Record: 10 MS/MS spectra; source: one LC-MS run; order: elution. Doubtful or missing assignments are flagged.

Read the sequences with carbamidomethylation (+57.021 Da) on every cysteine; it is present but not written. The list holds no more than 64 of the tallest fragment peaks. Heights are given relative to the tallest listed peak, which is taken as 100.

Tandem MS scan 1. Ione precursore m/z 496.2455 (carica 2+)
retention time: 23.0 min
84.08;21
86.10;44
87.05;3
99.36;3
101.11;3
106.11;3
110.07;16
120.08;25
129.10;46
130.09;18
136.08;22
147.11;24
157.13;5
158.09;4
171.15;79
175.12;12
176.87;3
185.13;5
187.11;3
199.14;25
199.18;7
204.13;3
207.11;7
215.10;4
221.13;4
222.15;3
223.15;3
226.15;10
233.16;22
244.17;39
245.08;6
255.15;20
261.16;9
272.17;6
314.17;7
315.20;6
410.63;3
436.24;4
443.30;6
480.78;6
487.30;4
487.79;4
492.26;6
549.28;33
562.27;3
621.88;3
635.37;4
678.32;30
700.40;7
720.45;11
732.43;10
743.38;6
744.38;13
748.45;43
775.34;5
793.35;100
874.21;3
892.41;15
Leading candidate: VVDEGGYPR
Est. probability: 0.99
Modified residues: none
Elemental formula: C43H66N12O15
From protein: Chaperone protein DnaK (dnaK, A0A2G8I9B2)
Taxon: Prevotella intermedia
Neutral mass: 990.476 Da
Annotated peaks:
- immonium Y, 136.08
- y1-NH3, 158.09
- a2, 171.15
- y1, 175.12
- internal VD-CO, 187.11
- b2, 199.14
- internal VD, 215.10
- internal DE, 245.08
- y2-NH3, 255.15
- y2, 272.17
- b3, 314.17
- y4, 492.26
- y5, 549.28
- y6, 678.32
- y7-H2O, 775.34
- y7, 793.35
- y8, 892.41

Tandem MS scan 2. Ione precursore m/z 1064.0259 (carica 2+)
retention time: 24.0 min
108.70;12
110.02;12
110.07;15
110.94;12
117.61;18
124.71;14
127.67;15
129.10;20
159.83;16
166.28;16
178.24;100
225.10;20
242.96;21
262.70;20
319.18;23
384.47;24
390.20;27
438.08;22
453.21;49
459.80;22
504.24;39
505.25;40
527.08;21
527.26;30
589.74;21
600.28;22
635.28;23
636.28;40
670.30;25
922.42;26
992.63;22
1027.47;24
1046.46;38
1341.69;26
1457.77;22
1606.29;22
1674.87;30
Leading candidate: IDSHFSVETTKQNIHDQK
Est. probability: 0.90
Modified residues: none
Elemental formula: C91H143N27O32
Neutral mass: 2126.037 Da
Annotated peaks:
- immonium H, 110.07
- y1-H2O, 129.10
- y3, 390.20
- b4, 453.21
- y4, 527.26
- b5, 600.28
- y11, 1341.69
- y14, 1674.87

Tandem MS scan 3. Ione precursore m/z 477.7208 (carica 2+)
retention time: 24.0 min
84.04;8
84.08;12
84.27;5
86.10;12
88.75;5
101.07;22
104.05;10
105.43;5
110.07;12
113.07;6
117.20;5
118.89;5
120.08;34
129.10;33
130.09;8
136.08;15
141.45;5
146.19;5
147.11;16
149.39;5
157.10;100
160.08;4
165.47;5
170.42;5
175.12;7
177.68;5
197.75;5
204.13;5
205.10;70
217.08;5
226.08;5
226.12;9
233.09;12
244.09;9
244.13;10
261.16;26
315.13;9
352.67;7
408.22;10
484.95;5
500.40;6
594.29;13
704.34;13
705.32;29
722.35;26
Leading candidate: TMQDAFNK
Est. probability: 0.99
Modified residues: none
Elemental formula: C40H63N11O14S
Neutral mass: 953.427 Da
Annotated peaks:
- immonium Q-NH3, 84.04
- immonium K-NH3, 84.08
- immonium Q, 101.07
- immonium M, 104.05
- immonium F, 120.08
- y1-H2O, 129.10
- y1-NH3, 130.09
- y1, 147.11
- a2, 205.10
- b2, 233.09
- internal QD, 244.09
- y2-NH3, 244.13
- y2, 261.16
- internal QDA, 315.13
- y6-H2O++, 352.67
- y3, 408.22
- y5, 594.29
- y6-H2O, 704.34
- y6-NH3, 705.32
- y6, 722.35

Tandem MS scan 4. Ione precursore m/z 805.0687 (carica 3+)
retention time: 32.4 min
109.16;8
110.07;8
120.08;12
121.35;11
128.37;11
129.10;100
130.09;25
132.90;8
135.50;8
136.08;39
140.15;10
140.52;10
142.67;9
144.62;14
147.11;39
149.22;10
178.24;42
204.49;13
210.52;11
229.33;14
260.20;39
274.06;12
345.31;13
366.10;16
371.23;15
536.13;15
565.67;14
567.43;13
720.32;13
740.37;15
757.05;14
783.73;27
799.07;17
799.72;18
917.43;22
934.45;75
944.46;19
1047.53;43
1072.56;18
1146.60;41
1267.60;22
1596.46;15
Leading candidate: RPGLMYTDLVMKDM(ox)NDKEIK
Est. probability: 0.60
Could also be: RPGLMYTDLVM(ox)KDMNDKEIK - 0.25
Neutral mass: 2412.184 Da
Annotated peaks for the leading candidate:
- y1-H2O, 129.10
- y1-NH3, 130.09
- immonium Y, 136.08
- y1, 147.11
- y2, 260.20
- y3-H2O, 371.23
- y12++, 740.37
- precursor-CH4SO+++, 783.73
- precursor-H2O+++, 799.07
- b8-NH3, 917.43
- b8, 934.45
- y8-CH4SO, 944.46
- b9, 1047.53
- y9-CH4SO, 1072.56
- b10, 1146.60
- y10, 1267.60

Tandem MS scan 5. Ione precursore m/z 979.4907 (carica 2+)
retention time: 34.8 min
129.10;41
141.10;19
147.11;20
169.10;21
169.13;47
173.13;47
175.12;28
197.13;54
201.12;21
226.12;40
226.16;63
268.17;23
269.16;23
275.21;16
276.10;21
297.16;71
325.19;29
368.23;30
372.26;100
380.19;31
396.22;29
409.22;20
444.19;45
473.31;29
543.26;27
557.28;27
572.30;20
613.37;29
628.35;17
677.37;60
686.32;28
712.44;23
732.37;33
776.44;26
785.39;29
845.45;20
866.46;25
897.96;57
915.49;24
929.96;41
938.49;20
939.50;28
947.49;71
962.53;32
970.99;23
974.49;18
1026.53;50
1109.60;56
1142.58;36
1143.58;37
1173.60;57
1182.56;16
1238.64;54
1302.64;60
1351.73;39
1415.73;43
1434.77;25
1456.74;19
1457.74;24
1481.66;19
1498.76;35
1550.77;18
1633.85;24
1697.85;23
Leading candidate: VPAGAM(ox)LEFSYVGM(ox)TPKK
Est. probability: 0.99
Modified residues: oxidation on M6 and oxidation on M14
Elemental formula: C88H140N20O26S2
Neutral mass: 1956.967 Da
Annotated peaks:
- y1-H2O, 129.10
- y1, 147.11
- a2, 169.13
- b2, 197.13
- internal PAG, 226.12
- b3, 268.17
- y2, 275.21
- internal GAM(ox), 276.10
- internal PAGA, 297.16
- b4, 325.19
- a5, 368.23
- y3, 372.26
- b5, 396.22
- internal PAGAM(ox), 444.19
- y4, 473.31
- b6, 543.26
- internal PAGAM(ox)L, 557.28
- y6-CH4SO, 613.37
- y6, 677.37
- y7-CH4SO, 712.44
- y7, 776.44
- b8, 785.39
- y17-CH4SO++, 897.96
- y17++, 929.96
- y8, 939.50
- precursor-CH4SO++, 947.49
- y9-CH4SO, 962.53
- precursor-NH3++, 970.99
- y9, 1026.53
- y10-CH4SO, 1109.60
- y10, 1173.60
- b11, 1182.56
- y11-CH4SO, 1238.64
- y11, 1302.64
- y12-CH4SO, 1351.73
- y12, 1415.73
- y13-CH4SO, 1498.76
- y16-CH4SO, 1697.85

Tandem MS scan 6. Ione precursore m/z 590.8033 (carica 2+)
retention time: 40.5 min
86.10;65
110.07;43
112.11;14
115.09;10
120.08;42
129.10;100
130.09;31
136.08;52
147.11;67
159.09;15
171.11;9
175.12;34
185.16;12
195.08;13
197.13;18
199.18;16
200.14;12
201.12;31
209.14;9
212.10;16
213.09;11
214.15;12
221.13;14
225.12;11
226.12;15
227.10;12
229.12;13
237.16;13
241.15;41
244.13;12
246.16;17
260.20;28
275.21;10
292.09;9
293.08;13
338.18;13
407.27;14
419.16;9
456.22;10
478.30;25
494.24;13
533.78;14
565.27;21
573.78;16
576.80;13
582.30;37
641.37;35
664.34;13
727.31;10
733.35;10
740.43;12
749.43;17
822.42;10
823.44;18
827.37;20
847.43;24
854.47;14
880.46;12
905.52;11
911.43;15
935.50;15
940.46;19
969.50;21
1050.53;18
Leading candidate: NPDNVYAFLK
Est. probability: 0.99
Modified residues: none
Elemental formula: C55H81N13O16
Neutral mass: 1179.592 Da
Annotated peaks:
- immonium L/I, 86.10
- immonium F, 120.08
- y1-H2O, 129.10
- y1-NH3, 130.09
- immonium Y, 136.08
- y1, 147.11
- b2-NH3, 195.08
- b2, 212.10
- y2, 260.20
- y3, 407.27
- y4, 478.30
- y9++, 533.78
- y5, 641.37
- y6, 740.43
- y7, 854.47
- y8, 969.50
Likely interfering peptide: KDLFNDWLK [z=2] - b2 244.13, b6 733.35, y6 822.42, y7 935.50, y8 1050.53

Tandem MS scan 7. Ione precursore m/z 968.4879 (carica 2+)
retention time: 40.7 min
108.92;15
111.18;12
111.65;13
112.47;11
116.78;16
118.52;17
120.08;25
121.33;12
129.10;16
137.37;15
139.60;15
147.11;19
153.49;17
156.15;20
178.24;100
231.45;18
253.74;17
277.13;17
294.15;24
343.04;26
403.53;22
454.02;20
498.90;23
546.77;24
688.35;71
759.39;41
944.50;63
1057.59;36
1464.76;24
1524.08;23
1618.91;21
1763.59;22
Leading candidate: LDQFM(ox)DLIGKAPESVEK
Est. probability: 0.90
Modified residues: oxidation on M5
Elemental formula: C85H138N20O29S
From protein: OmpA-like domain-containing protein (CUC04_05725, A0A2G9IGQ0)
Taxon: Prevotella intermedia
Neutral mass: 1934.961 Da
Annotated peaks:
- immonium F, 120.08
- y1-H2O, 129.10
- y1, 147.11
- y6, 688.35
- y7, 759.39
- y9, 944.50
- y10, 1057.59

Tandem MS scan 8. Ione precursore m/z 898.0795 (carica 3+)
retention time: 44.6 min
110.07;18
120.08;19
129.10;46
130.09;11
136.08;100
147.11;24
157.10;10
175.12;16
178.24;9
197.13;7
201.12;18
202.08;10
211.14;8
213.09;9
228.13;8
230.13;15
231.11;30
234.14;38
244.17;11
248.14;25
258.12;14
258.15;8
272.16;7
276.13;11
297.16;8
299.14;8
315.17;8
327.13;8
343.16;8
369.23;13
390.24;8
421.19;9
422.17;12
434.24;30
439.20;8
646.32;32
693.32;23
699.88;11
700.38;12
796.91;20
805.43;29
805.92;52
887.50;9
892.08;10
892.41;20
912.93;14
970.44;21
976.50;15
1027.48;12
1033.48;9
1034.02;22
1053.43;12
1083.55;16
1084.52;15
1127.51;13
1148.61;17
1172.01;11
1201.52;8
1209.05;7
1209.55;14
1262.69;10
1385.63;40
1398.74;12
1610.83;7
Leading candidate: QFYSNIDYYIPDRYDEGYGVSK
Est. probability: 0.90
Modified residues: none
Elemental formula: C124H170N28O40
Neutral mass: 2691.217 Da
Annotated peaks:
- immonium F, 120.08
- y1-H2O, 129.10
- y1-NH3, 130.09
- immonium Y, 136.08
- y1, 147.11
- internal SN, 202.08
- internal IP, 211.14
- internal PD, 213.09
- internal NI, 228.13
- y2, 234.14
- a2, 248.14
- b2-H2O, 258.12
- b2, 276.13
- internal SNI-H2O, 297.16
- internal YY-CO, 299.14
- internal SNI, 315.17
- internal YY, 327.13
- internal NID, 343.16
- y4, 390.24
- b3-H2O, 421.19
- b3-NH3, 422.17
- b3, 439.20
- y12++, 693.32
- precursor-H2O+++, 892.08
- precursor-H2O+++ isotope, 892.41
- y15++, 912.93
- y16++, 970.44
- y19++, 1127.51
- y20++, 1209.05
- y20++ isotope, 1209.55
- y12, 1385.63
Likely interfering peptide: GVVTGIVDGGIDPNHINFLKPDGTTR [z=3] - b2 157.10, y1 175.12, y4 434.24, y6 646.32, y8 887.50, y10 1148.61, y12 1398.74

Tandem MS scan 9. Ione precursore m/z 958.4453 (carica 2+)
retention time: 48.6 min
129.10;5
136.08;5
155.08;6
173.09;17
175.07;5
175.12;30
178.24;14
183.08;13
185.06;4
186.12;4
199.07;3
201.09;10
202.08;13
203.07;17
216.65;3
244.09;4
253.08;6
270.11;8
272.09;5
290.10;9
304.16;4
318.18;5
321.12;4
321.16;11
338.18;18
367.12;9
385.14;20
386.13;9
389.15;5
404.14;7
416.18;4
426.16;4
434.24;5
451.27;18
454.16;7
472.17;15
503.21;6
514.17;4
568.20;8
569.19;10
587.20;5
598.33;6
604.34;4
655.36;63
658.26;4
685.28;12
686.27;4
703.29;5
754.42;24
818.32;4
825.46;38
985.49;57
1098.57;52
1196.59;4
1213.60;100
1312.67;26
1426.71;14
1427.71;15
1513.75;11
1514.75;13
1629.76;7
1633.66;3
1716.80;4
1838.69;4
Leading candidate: EASDSNVDLCAVGFLYR
Est. probability: 0.99
Modified residues: only the fixed ones
Elemental formula: C82H126N22O29S
Neutral mass: 1914.876 Da
Annotated peaks:
- immonium Y, 136.08
- a2, 173.09
- internal SD-CO, 175.07
- y1, 175.12
- b2-H2O, 183.08
- internal SD-H2O, 185.06
- b2, 201.09
- internal SN, 202.08
- internal SD, 203.07
- b3-H2O, 270.11
- internal SDS-H2O, 272.09
- internal SDS, 290.10
- internal VGF, 304.16
- internal GFL, 318.18
- y2-NH3, 321.16
- y2, 338.18
- b4-H2O, 385.14
- internal DLC, 389.15
- internal SDSN, 404.14
- internal DSNV, 416.18
- y3-NH3, 434.24
- y3, 451.27
- b5-H2O, 472.17
- b6-NH3, 587.20
- y4, 598.33
- y5, 655.36
- b7-H2O, 685.28
- b7, 703.29
- y6, 754.42
- b8, 818.32
- y7, 825.46
- y8, 985.49
- y9, 1098.57
- y10, 1213.60
- y11, 1312.67
- y12, 1426.71
- y12 isotope, 1427.71
- y13, 1513.75
- y13 isotope, 1514.75

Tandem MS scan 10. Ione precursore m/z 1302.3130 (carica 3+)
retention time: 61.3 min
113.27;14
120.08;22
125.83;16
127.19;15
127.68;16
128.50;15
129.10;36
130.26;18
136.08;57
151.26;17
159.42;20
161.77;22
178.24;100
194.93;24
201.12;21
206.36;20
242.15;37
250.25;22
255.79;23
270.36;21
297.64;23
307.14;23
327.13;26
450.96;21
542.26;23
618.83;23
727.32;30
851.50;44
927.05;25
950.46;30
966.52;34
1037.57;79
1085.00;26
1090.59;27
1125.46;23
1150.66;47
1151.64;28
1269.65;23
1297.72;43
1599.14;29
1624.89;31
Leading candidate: LQQGDGGSLEMTSLDLAEASEFEVVFLADNKTVYVK as its M+1 isotope
Est. probability: 0.30
Could also be: LQQGDGGSLEM(ox)TSLNLADASEFEVVFLADNKTVYVK - 0.30; something unlisted - 0.40
Neutral mass: 3903.917 Da (M+1 peak)
Annotated peaks for the leading candidate:
- immonium F, 120.08
- y1-H2O, 129.10
- immonium Y, 136.08
- b2, 242.15
- b5, 542.26
- y7, 851.50
- y8, 966.52
- y9, 1037.57
- y10, 1150.66
- y11, 1297.72
- y14, 1624.89

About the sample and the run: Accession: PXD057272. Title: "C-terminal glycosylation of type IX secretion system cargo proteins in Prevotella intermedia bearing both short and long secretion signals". The sample derives from Prevotella intermedia ATCC 25611 = DSM 20706. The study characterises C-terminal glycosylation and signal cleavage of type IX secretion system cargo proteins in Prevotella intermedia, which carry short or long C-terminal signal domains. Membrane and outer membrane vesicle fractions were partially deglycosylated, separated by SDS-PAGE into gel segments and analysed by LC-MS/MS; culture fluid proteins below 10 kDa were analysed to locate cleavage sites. Protease used: trypsin. Instrument for these spectra: Orbitrap Fusion Lumos.